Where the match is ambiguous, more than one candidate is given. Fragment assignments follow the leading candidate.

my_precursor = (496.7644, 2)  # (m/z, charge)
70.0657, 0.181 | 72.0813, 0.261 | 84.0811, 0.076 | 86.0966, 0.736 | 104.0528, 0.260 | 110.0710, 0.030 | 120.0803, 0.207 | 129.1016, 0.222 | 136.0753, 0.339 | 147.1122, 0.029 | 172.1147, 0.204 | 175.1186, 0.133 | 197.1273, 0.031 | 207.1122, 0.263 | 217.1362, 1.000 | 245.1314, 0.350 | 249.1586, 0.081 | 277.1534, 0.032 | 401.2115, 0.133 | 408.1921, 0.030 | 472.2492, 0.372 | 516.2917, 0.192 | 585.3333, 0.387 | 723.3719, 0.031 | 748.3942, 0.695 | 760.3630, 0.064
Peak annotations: 70.0657 -> imm(P); 86.0966 -> imm(L/I); 104.0528 -> imm(M); 136.0753 -> imm(Y); 175.1186 -> y1; 217.1362 -> a2; 245.1314 -> b2; 249.1586 -> LY-CO internal; 277.1534 -> LY internal; 401.2115 -> y3; 408.1921 -> b3; 472.2492 -> y4; 585.3333 -> y5; 748.3942 -> y6
Hits:
  MLYLAPER, probability 0.99
Elemental formula: C45H73N11O12S | Calculated monoisotopic mass: 991.5161 Da | Error: -1.9 ppm | Share of listed intensity explained: 75% | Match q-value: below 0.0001 | Taxon: Pseudomonas putida | Observed mass: 991.514 Da | Residues whose order the peaks leave open: M1-L2, P6-E7

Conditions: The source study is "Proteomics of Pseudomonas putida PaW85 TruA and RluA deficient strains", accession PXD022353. Source species: Pseudomonas putida KT2440. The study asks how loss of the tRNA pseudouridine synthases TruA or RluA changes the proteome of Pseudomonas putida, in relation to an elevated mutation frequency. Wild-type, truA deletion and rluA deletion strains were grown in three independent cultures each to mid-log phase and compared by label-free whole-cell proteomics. Recorded for this sample: strain: PaW85 (KT2440 isogenic); material: whole cells; genotype: rluA deletion; medium: M9 glucose + casamino acids; time: mid-log phase. Protease used: trypsin. Spectrometer: LTQ Orbitrap XL.